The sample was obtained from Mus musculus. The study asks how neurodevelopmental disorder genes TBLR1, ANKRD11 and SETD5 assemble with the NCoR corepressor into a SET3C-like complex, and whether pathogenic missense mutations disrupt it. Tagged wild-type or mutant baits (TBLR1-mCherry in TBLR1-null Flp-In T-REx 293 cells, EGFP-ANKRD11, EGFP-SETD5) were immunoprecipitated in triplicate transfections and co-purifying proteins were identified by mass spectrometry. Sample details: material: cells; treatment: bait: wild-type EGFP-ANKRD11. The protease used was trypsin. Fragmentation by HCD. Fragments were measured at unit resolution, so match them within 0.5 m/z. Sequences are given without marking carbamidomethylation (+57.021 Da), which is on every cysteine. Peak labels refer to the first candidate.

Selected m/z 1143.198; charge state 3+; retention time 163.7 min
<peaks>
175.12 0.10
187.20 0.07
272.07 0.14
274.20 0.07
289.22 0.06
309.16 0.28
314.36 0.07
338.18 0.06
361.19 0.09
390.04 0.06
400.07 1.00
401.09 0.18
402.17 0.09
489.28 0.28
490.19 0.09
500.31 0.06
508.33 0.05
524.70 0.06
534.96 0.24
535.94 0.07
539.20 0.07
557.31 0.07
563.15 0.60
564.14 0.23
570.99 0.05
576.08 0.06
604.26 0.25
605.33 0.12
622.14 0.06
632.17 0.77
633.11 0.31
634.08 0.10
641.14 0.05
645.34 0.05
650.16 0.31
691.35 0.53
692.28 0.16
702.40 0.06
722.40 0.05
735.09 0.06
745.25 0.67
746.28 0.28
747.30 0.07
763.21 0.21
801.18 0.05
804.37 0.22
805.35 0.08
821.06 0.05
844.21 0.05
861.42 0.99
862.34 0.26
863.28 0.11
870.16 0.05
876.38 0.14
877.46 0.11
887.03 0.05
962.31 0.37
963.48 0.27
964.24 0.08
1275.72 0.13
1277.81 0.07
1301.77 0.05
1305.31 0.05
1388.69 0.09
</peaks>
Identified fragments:
- y1, 175.12
- y2, 274.20
- y3, 402.17
- y4, 489.28
- y5, 604.26
- y6, 691.35
- y7, 804.37
- y8, 861.42
- y9, 962.31
- y12, 1275.72
- y13, 1388.69
- b2, 272.07
- b3, 400.07
- b4, 563.15
- b5, 650.16
- b6, 763.21
- b7, 876.38
- b5-18, 632.17
- b6-18, 745.25
- a5, 622.14
- b3 iso1, 401.09
- y4 iso1, 490.19
- b4 iso1, 564.14
- y5 iso1, 605.33
- b5-18 iso1, 633.11
- y6 iso1, 692.28
- y7 iso1, 805.35
- y8 iso1, 862.34
- y9 iso1, 963.48
Candidate sequences:
1. [-17.0265]-QCQYSIIYDEYM[+15.9949]MDTVISLLTGLSDSQVR - 55%
2. [-17.0265]-QCQYSIIYDEYMM[+15.9949]DTVISLLTGLSDSQVR - 45%
Measured neutral mass: 3426.572 Da